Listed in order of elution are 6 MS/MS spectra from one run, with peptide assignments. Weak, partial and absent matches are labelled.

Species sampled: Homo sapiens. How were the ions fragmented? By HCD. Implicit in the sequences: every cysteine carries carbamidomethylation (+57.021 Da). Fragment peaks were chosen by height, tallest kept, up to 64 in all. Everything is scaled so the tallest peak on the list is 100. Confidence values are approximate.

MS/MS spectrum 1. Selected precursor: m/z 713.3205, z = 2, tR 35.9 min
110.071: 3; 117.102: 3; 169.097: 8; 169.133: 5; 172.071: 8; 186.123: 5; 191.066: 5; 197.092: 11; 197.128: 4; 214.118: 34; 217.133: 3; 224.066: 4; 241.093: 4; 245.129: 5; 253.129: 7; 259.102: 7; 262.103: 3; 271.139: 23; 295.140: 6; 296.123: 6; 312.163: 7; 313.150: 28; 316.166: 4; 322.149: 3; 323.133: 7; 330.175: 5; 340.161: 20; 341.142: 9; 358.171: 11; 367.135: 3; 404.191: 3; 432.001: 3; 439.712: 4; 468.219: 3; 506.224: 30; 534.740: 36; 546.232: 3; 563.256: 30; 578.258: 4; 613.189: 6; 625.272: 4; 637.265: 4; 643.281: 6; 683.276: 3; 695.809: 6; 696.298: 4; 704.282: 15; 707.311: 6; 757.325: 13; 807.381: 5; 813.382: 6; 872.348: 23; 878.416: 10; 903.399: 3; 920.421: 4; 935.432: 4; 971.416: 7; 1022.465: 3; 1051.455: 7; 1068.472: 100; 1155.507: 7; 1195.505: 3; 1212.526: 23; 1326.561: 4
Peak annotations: 110.071 imm. H | 169.133 internal-PV-CO | 172.071 internal-NG | 186.123 a(2) | 191.066 y(2) | 197.092 b(2)-NH3 | 197.128 internal-PV | 214.118 b(2) | 217.133 internal-PF-CO | 241.093 internal-NGS-H2O | 245.129 internal-PF | 253.129 b(3)-H2O | 259.102 internal-NGS | 262.103 y(3) | 271.139 b(3) | 316.166 internal-PFA | 330.175 a(4) | 340.161 b(4)-H2O | 341.142 b(4)-NH3 | 358.171 b(4) | 367.135 internal-DNH | 506.224 y(5) | 534.740 y(10)++ | 563.256 internal-PVDNH | 578.258 y(11)++ | 625.272 y(6)-H2O | 643.281 y(6) | 757.325 y(7) | 872.348 y(8) | 903.399 b(9)-NH3 | 920.421 b(9) | 971.416 y(9) | 1051.455 y(10)-NH3 | 1068.472 y(10) | 1155.507 y(11) | 1195.505 y(12)-NH3 | 1212.526 y(12) | 1326.561 y(13)
Top hit: VNGSPVDNHPFAGD
Estimated probability: 99%
Other possibilities: n/a
Formula: C61H88N18O22; Error: -3.9 ppm; Protein: Neural cell adhesion molecule L1-like protein (CHL1, O00533)

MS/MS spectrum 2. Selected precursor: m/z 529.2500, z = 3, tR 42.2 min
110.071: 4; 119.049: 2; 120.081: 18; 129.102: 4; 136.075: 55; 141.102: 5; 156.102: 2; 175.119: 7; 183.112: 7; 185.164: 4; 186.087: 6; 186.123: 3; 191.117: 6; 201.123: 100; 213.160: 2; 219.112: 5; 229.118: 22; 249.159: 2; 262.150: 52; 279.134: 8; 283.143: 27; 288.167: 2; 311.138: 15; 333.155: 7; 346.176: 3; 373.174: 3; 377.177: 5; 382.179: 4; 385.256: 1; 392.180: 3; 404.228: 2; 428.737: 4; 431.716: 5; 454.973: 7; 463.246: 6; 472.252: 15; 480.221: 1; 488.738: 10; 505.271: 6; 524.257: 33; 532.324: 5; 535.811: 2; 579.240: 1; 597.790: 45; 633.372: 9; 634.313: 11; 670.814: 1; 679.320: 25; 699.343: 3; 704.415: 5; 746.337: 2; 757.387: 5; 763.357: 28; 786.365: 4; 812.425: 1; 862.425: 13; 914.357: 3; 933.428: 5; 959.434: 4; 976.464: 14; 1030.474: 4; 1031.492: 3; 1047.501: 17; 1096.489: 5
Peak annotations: 120.081 imm. F | 136.075 imm. Y | 175.119 y(1) | 186.087 internal-AN | 191.117 internal-FA-CO | 201.123 a(2) | 219.112 internal-FA | 229.118 b(2) | 262.150 y(2) | 283.143 internal-YF-CO | 311.138 internal-YF | 333.155 internal-FAN | 373.174 y(6)-H2O++ | 377.177 y(3) | 382.179 y(6)++ | 392.180 b(3) | 431.716 y(7)++ | 480.221 y(8)-NH3++ | 488.738 y(8)++ | 505.271 y(4) | 524.257 y(9)++ | 597.790 y(10)++ | 634.313 y(5) | 670.814 y(11)-NH3++ | 679.320 y(11)++ | 763.357 y(6) | 862.425 y(7) | 959.434 y(8)-NH3 | 976.464 y(8) | 1030.474 y(9)-NH3 | 1047.501 y(9)
Top hit: DLYFANVEEKDSR
Estimated probability: 90%
Other possibilities: n/a
Formula: C69H104N18O25; Error: -8.7 ppm; Protein: Neural cell adhesion molecule L1-like protein (CHL1, O00533)

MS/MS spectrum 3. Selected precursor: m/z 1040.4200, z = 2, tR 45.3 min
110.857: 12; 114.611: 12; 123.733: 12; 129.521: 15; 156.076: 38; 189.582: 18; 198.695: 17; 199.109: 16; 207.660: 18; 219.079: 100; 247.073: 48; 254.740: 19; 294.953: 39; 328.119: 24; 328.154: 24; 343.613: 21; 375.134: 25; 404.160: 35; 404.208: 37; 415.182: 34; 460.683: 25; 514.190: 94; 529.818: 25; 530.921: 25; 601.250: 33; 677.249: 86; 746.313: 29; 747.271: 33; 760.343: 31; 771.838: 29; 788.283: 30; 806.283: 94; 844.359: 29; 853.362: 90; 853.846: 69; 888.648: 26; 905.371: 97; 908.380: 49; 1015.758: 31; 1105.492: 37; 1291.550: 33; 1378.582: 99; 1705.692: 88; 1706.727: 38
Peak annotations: 156.076 y(1) | 199.109 internal-PT | 219.079 a(2) | 247.073 b(2) | 328.119 y(3) | 375.134 b(3) | 415.182 internal-PTES | 514.190 y(5) | 601.250 internal-PTESAD | 677.249 y(6) | 788.283 y(7)-H2O | 806.283 y(7) | 844.359 y(16)-H2O++ | 853.362 y(16)++ | 905.371 y(8) | 908.380 y(17)-H2O++ | 1105.492 y(10) | 1291.550 y(12) | 1378.582 y(13) | 1705.692 y(16)
Top hit: DMQPTESADSLVEYGEGDH
Estimated probability: 99%
Other possibilities: n/a
Formula: C85H126N22O37S; Error: -5.8 ppm; Protein: Neural cell adhesion molecule L1-like protein (CHL1, O00533)

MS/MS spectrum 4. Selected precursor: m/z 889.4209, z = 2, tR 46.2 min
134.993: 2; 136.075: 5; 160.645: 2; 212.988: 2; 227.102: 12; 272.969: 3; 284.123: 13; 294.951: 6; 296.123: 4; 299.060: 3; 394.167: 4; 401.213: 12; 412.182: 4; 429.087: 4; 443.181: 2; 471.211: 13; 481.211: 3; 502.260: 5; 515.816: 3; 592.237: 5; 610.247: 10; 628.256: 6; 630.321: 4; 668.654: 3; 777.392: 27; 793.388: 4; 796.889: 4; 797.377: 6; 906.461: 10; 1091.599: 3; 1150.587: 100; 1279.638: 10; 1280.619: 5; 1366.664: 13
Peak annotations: 136.075 imm. Y | 394.167 b(5)-H2O | 401.213 y(4) | 412.182 b(5) | 443.181 internal-PESE | 481.211 b(6)-H2O | 502.260 y(5) | 610.247 b(7)-H2O | 628.256 b(7) | 630.321 y(6) | 777.392 y(7) | 1150.587 y(10) | 1279.638 y(11) | 1366.664 y(12)
Top hit: GAGPESEPYIFQTPEGV
Estimated probability: 90%
Other possibilities: n/a
Formula: C80H116N18O28; Error: +3.7 ppm; Protein: Neural cell adhesion molecule L1-like protein (CHL1, O00533)

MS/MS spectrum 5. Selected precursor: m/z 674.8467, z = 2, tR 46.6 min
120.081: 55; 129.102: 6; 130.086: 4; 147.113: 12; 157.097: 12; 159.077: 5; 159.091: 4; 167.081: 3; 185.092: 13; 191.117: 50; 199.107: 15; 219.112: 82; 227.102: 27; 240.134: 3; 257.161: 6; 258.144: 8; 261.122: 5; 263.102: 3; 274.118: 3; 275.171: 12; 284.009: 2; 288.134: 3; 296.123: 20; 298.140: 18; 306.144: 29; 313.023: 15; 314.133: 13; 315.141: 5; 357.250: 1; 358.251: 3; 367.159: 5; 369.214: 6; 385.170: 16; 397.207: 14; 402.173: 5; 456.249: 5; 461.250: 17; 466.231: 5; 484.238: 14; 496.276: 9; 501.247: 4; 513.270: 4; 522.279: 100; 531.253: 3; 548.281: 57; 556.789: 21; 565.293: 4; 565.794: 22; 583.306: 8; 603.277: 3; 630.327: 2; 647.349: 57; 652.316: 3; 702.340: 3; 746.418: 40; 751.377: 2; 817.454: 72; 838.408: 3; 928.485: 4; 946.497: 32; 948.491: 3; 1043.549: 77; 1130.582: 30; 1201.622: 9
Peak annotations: 120.081 imm. F | 129.102 y(1)-H2O | 130.086 y(1)-NH3 | 147.113 y(1) | 157.097 internal-SP-CO | 159.077 internal-AS | 159.091 imm. W | 167.081 internal-SP-H2O | 185.092 internal-SP | 191.117 a(2) | 199.107 internal-PE-CO | 219.112 b(2) | 227.102 internal-PE | 257.161 y(2)-H2O | 258.144 y(2)-NH3 | 274.118 internal-SW | 275.171 y(2) | 288.134 b(3)-H2O | 296.123 internal-SPE-H2O | 298.140 internal-PEA | 306.144 b(3) | 314.133 internal-SPE | 385.170 internal-ASPE | 397.207 internal-PEAV | 402.173 internal-SWQ | 461.250 y(3) | 496.276 internal-PEAVV | 501.247 internal-VSWQ | 513.270 y(9)-H2O++ | 522.279 y(9)++ | 531.253 y(4)-NH3 | 548.281 y(4) | 556.789 y(10)-H2O++ | 565.794 y(10)++ | 583.306 internal-PEAVVS | 603.277 b(6) | 630.327 y(5)-NH3 | 647.349 y(5) | 702.340 b(7) | 746.418 y(6) | 817.454 y(7) | 928.485 y(8)-H2O | 946.497 y(8) | 1043.549 y(9) | 1130.582 y(10) | 1201.622 y(11)
Top hit: FASPEAVVSWQK
Estimated probability: 99%
Other possibilities: n/a
Formula: C63H93N15O18; Error: -2.6 ppm; Protein: Neural cell adhesion molecule L1-like protein (CHL1, O00533)

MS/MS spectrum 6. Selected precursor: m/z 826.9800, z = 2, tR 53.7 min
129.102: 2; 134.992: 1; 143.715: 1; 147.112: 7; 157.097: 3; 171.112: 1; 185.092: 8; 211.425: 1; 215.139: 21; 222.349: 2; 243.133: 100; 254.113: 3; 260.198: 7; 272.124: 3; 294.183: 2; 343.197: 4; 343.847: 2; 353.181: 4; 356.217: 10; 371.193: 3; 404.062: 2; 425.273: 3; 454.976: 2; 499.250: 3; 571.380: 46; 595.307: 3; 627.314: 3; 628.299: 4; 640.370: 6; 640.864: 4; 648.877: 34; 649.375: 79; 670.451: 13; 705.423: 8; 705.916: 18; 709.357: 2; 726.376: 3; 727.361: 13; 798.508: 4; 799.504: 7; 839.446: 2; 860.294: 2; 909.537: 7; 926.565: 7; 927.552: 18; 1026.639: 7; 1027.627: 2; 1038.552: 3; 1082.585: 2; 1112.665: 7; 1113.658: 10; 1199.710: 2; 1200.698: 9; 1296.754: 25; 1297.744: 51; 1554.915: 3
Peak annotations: 129.102 y(1)-H2O | 147.112 y(1) | 157.097 internal-PS-CO | 185.092 internal-PS | 215.139 a(2) | 243.133 b(2) | 254.113 internal-PSS-H2O | 260.198 y(2) | 272.124 internal-PSS | 356.217 b(3) | 371.193 internal-PSSV | 571.380 y(5) | 628.299 internal-PSSVQ(+0.98)Q | 640.370 y(12)-H2O++ | 640.864 y(12)-NH3++ | 649.375 y(12)++ | 670.451 y(6) | 705.916 y(13)++ | 798.508 y(7) | 909.537 y(8)-H2O | 927.552 y(8) | 1026.639 y(9) | 1082.585 b(10) | 1113.658 y(10) | 1200.698 y(11) | 1297.744 y(12)
Top hit: IEIPSSVQ(+0.98)QVPTIIK
Estimated probability: 65%
Other possibilities: IEIPSSVQQ(+0.98)VPTIIK 25%
Protein: Neural cell adhesion molecule L1-like protein (CHL1, O00533)